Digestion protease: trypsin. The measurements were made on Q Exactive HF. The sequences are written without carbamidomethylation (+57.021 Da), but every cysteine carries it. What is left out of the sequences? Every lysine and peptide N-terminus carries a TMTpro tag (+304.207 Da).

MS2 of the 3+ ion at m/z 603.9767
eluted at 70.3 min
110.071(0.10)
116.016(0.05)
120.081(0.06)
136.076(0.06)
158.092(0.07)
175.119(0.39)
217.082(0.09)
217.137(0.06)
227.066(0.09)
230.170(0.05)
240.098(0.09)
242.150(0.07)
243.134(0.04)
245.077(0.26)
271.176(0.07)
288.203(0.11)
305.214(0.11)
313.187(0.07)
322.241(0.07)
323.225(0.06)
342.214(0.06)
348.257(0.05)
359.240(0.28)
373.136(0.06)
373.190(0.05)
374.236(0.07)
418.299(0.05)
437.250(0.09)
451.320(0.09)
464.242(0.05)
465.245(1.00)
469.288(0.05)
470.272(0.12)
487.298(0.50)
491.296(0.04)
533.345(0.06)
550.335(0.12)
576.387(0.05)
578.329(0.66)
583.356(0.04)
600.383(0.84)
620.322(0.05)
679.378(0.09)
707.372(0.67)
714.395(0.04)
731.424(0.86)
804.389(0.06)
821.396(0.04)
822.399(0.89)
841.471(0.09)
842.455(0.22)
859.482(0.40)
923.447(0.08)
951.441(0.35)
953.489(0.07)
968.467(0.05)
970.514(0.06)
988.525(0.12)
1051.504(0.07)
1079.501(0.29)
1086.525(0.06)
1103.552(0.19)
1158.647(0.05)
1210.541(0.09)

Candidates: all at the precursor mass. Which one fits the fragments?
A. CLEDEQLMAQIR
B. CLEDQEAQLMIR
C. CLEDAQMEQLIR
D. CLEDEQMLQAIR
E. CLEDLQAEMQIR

Answer: D, CLEDEQMLQAIR.

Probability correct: 99%
Labelled peaks: 175.119 -> y1, 288.203 -> y2, 359.240 -> y3, 487.298 -> y4, 600.383 -> y5, 731.424 -> y6, 859.482 -> y7, 988.525 -> y8, 1103.552 -> y9, 465.245 -> b1, 578.329 -> b2, 707.372 -> b3, 822.399 -> b4, 951.441 -> b5, 1079.501 -> b6, 1210.541 -> b7, 158.092 -> y1-NH3, 271.176 -> y2-NH3, 342.214 -> y3-NH3, 469.288 -> y4-H2O, 470.272 -> y4-NH3, 583.356 -> y5-NH3, 714.395 -> y6-NH3, 842.455 -> y7-NH3, 970.514 -> y8-H2O, 1086.525 -> y9-NH3, 804.389 -> b4-H2O, 437.250 -> a1, 550.335 -> a2, 679.378 -> a3, 923.447 -> a5, 1051.504 -> a6, 217.082 -> internal-ED-CO, 227.066 -> internal-ED-H2O, 242.150 -> internal-LQ, 243.134 -> internal-LE, 245.077 -> internal-ED, 313.187 -> internal-LQA, 373.136 -> internal-DEQ, 373.190 -> internal-QML, 305.214 -> whole tag